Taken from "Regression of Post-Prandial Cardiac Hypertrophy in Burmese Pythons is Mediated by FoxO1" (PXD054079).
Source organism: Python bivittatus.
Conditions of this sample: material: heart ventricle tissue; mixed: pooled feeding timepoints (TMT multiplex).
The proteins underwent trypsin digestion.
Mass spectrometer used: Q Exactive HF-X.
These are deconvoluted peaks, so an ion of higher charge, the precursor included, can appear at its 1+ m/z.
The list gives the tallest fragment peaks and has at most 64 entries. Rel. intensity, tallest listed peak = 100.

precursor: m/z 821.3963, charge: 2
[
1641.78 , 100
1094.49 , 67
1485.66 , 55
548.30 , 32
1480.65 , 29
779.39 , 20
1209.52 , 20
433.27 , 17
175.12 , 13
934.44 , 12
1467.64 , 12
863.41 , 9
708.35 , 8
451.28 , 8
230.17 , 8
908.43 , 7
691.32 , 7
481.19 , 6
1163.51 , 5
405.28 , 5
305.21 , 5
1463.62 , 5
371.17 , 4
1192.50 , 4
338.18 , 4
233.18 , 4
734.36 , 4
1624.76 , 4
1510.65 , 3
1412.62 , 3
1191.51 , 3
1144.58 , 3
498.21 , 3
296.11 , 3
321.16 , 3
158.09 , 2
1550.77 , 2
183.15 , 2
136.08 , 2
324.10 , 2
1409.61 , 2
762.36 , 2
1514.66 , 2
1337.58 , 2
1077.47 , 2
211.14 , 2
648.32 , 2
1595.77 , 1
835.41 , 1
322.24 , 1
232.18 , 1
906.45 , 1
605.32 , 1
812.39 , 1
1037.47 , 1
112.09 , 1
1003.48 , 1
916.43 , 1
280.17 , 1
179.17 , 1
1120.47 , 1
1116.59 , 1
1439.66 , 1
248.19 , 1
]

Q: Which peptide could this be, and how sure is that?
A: [TMTpro]-QN[Deamidated]GEEAPIC[Carbamidomethyl]YR
Confidence in the match: 0.99

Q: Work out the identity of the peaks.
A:
y1 +R	175.12
y2 +Y	338.18
y3 +C[Carbamidomethyl]	498.21
y5 +PI	708.35
y6 +A	779.39
y7 +E	908.43
y8 +E	1037.47
y9 +G	1094.49
y10 +N[Deamidated]	1209.52
b1 +[TMTpro]-Q	433.27
b2 +N[Deamidated]	548.30
b3 +G	605.32
b4 +E	734.36
b5 +E	863.41
b6 +A	934.44
b8 +PI	1144.58
y1-NH3	158.09
y2-NH3	321.16
y3-NH3	481.19
y5-NH3	691.32
y6-NH3	762.36
y9-NH3	1077.47
y10-H2O	1191.51
y10-NH3	1192.50
b6-H2O	916.43
a1	405.28
a5	835.41
a6	906.45
a8	1116.59
precursor-H2O++	812.39
precursor	1641.78
internal PI-CO	183.15
internal PI	211.14
internal C[Carbamidomethyl]Y-CO	296.11
internal C[Carbamidomethyl]Y	324.10
internal PIC[Carbamidomethyl]	371.17
imm. R-NH3	112.09
imm. Y	136.08
tag ion	305.21